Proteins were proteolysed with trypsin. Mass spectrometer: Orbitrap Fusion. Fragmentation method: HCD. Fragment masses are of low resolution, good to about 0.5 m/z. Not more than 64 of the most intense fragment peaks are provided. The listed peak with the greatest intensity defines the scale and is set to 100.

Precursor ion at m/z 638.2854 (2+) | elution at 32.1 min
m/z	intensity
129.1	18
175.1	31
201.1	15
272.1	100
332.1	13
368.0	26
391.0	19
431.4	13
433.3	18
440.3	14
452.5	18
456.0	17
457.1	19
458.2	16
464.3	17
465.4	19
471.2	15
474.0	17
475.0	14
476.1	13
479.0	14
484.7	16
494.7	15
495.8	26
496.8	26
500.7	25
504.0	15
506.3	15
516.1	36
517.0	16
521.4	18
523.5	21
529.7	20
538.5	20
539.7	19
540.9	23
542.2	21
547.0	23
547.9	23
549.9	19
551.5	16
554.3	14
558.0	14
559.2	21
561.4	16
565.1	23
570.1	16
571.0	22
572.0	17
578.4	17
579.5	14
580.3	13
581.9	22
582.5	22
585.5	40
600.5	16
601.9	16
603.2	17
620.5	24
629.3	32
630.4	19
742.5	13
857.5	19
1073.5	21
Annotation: {"272.1": "y2", "742.5": "y7", "857.5": "y8", "1073.5": "y10", "554.3": "y5-H2O", "516.1": "b5-H2O", "175.1": "y1 or a2", "517.0": "b5-H2O+i"}
Call: MASEDIGNADPR (0.99)
Mods: none
Chemical formula: C50H82N16O21S
Error: +0.1 ppm
Bond coverage: 4 of 11
Measured neutral mass: 1274.556 Da